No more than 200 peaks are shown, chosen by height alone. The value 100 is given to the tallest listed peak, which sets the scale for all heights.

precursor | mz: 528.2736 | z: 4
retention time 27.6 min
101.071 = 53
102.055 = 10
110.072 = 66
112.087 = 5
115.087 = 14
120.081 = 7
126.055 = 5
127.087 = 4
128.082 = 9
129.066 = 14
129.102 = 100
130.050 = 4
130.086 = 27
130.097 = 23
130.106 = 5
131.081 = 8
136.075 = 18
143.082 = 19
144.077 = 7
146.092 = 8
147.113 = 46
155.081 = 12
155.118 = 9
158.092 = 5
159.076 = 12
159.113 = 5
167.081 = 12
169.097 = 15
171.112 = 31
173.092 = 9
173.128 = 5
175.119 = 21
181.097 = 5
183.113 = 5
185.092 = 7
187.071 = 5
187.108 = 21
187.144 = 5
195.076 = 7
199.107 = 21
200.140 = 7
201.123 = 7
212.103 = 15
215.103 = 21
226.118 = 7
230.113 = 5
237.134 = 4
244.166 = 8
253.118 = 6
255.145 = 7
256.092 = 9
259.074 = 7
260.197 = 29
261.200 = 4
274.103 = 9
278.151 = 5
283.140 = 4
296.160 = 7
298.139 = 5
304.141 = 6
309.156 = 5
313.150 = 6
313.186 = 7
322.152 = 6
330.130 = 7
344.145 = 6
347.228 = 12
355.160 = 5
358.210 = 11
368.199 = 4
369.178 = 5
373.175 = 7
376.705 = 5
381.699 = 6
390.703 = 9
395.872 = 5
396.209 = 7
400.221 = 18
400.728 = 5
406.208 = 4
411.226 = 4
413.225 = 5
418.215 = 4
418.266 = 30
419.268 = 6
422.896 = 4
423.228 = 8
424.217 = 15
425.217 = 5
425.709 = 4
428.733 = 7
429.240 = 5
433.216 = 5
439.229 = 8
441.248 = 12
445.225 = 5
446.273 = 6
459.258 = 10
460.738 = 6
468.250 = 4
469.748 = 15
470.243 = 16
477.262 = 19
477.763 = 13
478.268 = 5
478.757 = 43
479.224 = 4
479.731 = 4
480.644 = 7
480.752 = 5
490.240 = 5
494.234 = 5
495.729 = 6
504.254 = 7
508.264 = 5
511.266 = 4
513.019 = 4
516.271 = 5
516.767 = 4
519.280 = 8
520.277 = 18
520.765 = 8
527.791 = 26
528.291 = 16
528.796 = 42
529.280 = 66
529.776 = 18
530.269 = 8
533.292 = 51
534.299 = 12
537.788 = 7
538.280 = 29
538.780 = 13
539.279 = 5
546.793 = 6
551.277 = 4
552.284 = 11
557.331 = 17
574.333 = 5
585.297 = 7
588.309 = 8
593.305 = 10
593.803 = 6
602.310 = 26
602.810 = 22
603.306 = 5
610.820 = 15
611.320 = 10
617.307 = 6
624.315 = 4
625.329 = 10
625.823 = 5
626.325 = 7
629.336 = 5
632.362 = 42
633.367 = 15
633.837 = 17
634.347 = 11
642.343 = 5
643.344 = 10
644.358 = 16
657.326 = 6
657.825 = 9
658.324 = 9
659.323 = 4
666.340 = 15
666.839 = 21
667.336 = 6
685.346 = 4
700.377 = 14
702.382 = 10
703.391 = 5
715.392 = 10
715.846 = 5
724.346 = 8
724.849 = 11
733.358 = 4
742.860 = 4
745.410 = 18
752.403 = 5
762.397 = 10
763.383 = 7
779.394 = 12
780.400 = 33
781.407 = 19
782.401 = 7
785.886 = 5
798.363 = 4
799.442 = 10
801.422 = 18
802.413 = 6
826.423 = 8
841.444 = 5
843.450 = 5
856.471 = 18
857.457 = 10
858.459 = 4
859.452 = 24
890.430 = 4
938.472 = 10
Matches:
  KASATPSHPPTQQM(ox)VDASIK: 90%
Mods: oxidation on M14; Formula: C89H148N26O31S; Cleavages seen: 15 of 19; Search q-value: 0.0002; Measured neutral mass: 2109.065 Da; Stretches of unproven order: K1-A2, S3-A4, P6-S7, P10-T11
Peaks accounted for: 129.10 is y1-18, 110.07 is imm H, 101.07 is imm Q, 533.29 is y5, 147.11 is y1, 478.76 is b10-18^2, 632.36 is y6, 780.40 is b8, 418.27 is y4, 260.20 is y2, 538.28 is b11^2, 130.09 is y1-17, 602.31 is b12^2, 602.81 is b12^2+i, 666.84 is b13^2+i, 781.41 is b8+i, 633.37 is y6+i, 212.10 is int. ASA-18, 666.34 is b13^2, 424.22 is int. PPTQ, 538.78 is b11^2+i, 347.23 is y3, 779.39 is y7, 441.25 is b5-18, 534.30 is y5+i, 358.21 is b4, 643.34 is b7, 593.31 is b12-18^2, 625.33 is b7-18, 459.26 is b5, 762.40 is b8-18, 274.10 is int. DAS, 657.83 is b13-17^2, 256.09 is int. DAS-18, 658.32 is b13-17^2+i, 390.70 is b8^2, 439.23 is b9^2, 296.16 is int. PPT, 200.14 is b2, 373.18 is int. VDAS, 201.12 is y4-17^2, 593.80 is b12-18^2+i, 617.31 is y11^2, 667.34 is b13^2+2i, 322.15 is int. PSH, 419.27 is y4+i, 304.14 is int. PSH-18, 381.70 is b8-18^2, 752.40 is a8, 603.31 is b12^2+2i, 539.28 is b11^2+2i, 230.11 is int. ASA, 183.11 is b2-17, 445.23 is y8-18^2, 278.15 is int. PPT-18, 425.22 is int. PPTQ+i, 516.27 is y5-17, 261.20 is y2+i, 551.28 is y15^3, 890.43 is y8-17

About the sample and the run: This sample is of Drosophila melanogaster origin. The peptides result from digestion with trypsin. Spectra were acquired by HCD fragmentation; the instrument was Q Exactive.